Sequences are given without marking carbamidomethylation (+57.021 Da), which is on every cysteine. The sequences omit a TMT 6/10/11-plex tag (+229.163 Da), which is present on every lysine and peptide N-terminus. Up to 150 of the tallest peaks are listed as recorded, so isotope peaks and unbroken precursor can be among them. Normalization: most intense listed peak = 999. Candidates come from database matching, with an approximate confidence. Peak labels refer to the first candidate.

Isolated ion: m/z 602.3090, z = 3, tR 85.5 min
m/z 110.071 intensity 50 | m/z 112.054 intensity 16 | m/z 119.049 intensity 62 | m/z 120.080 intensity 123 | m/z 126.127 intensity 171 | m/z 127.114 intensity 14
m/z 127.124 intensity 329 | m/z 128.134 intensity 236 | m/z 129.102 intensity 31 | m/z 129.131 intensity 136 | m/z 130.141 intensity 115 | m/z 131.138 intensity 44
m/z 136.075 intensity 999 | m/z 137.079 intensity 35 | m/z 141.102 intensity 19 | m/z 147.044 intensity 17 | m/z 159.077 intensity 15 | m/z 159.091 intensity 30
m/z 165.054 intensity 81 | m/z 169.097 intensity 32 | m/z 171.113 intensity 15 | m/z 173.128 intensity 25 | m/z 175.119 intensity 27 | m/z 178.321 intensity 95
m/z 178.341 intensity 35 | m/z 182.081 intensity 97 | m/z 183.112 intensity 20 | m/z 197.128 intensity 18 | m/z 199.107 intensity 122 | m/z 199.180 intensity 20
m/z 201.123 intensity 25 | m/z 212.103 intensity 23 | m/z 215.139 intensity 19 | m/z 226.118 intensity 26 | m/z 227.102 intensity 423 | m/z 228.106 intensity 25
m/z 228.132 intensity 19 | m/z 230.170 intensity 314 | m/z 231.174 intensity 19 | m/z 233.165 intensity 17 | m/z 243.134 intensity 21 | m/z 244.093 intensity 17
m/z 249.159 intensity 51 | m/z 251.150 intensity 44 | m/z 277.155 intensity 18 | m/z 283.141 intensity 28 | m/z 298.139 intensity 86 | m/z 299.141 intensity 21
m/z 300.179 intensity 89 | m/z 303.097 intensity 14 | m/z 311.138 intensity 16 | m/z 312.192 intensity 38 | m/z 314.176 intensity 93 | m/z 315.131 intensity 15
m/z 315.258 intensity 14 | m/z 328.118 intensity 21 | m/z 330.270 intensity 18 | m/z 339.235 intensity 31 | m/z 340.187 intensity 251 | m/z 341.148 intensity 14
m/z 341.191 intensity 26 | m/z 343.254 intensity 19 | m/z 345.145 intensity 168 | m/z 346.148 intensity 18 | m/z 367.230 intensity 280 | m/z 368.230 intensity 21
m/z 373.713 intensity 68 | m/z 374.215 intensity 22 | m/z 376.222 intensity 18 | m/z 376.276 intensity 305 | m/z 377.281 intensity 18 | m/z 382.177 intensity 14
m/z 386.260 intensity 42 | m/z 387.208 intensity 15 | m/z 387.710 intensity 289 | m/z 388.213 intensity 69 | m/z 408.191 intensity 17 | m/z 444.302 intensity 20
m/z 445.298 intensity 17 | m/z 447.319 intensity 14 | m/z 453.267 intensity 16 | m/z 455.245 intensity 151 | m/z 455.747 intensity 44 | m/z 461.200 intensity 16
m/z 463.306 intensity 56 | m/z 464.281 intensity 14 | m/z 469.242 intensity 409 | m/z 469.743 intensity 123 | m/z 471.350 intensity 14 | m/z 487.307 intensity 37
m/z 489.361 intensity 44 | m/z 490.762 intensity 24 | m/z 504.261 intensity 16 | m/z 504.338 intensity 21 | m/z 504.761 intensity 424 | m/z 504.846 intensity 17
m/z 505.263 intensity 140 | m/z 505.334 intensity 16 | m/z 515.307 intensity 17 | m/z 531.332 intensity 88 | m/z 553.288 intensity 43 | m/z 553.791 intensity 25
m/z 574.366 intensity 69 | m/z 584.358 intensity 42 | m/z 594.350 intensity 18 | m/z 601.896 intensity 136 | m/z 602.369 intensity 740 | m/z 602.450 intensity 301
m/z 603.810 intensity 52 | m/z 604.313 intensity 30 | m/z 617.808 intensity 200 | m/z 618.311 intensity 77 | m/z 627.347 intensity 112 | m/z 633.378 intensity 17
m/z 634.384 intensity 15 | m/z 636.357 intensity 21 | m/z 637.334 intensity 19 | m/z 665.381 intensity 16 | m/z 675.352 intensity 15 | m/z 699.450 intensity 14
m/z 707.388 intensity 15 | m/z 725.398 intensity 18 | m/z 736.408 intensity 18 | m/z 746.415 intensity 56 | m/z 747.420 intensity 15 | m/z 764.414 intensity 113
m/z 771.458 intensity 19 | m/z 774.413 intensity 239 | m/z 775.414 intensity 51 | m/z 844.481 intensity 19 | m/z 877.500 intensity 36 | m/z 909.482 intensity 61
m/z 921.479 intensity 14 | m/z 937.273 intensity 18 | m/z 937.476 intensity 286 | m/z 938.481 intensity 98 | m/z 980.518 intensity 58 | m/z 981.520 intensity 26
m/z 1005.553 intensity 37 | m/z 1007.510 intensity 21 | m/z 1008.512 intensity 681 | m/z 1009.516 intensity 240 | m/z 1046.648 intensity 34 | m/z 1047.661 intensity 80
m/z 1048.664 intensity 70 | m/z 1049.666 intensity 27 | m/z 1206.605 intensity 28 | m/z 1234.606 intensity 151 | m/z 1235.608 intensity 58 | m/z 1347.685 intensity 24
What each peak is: [(182.081, "y1"), (345.145, "y2"), (367.230, "b1"), (464.281, "b2"), (627.347, "b3"), (314.176, "b3^2"), (774.413, "b4"), (387.710, "b4^2"), (937.476, "b5"), (469.242, "b5^2"), (1008.512, "b6"), (504.761, "b6^2"), (553.288, "b7^2"), (1234.606, "b8"), (617.808, "b8^2"), (1347.685, "b9"), (339.235, "a1"), (746.415, "a4"), (909.482, "a5"), (980.518, "a6"), (141.102, "int(AP-28)"), (169.097, "int(AP)"), (199.107, "int(PE-28)"), (215.139, "int(EL-28)"), (227.102, "int(PE)"), (243.134, "int(EL)"), (249.159, "int(LY-28)"), (277.155, "int(LY)"), (298.139, "int(APE)"), (311.138, "int(YF)"), (340.187, "int(PEL)"), (382.177, "int(FYA)"), (408.191, "int(PYF)"), (453.267, "int(PELL)"), (461.200, "int(YAPE)"), (110.071, "immonium H"), (120.080, "immonium F"), (136.075, "immonium Y"), (230.170, "cleaved tag"), (126.127, "tag reporter"), (127.124, "tag reporter"), (128.134, "tag reporter"), (129.131, "tag reporter"), (130.141, "tag reporter"), (131.138, "tag reporter"), (137.079, "immonium Y+i"), (228.106, "int(PE)+i"), (231.174, "cleaved tag+i"), (299.141, "int(APE)+i"), (341.191, "int(PEL)+i"), (346.148, "y2+i"), (368.230, "b1+i"), (388.213, "b4^2+i"), (469.743, "b5^2+i"), (505.263, "b6^2+i"), (553.791, "b7^2+i"), (618.311, "b8^2+i"), (747.420, "a4+i"), (775.414, "b4+i"), (938.481, "b5+i"), (981.520, "a6+i"), (1009.516, "b6+i"), (1235.608, "b8+i")]
Plausible peptides:
1. HPYFYAPELLYY (99%)
Mods: only the fixed ones
Formula: C89[13C]4H122N15[15N]O21
Calculated mass: 1803.9075 Da
Precursor mass error: -1.3 ppm
Matched intensity: 67%
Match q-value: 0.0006
Protein's organism: Bos taurus
Termini: one end was not made by the enzyme

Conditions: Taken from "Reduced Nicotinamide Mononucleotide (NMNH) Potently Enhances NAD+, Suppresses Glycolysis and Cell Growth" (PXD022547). Taxon: Homo sapiens. Experimental condition: material: cultured cells. The protease here was trypsin. Mass spectrometer: Orbitrap Fusion Lumos. Fragmentation method: HCD.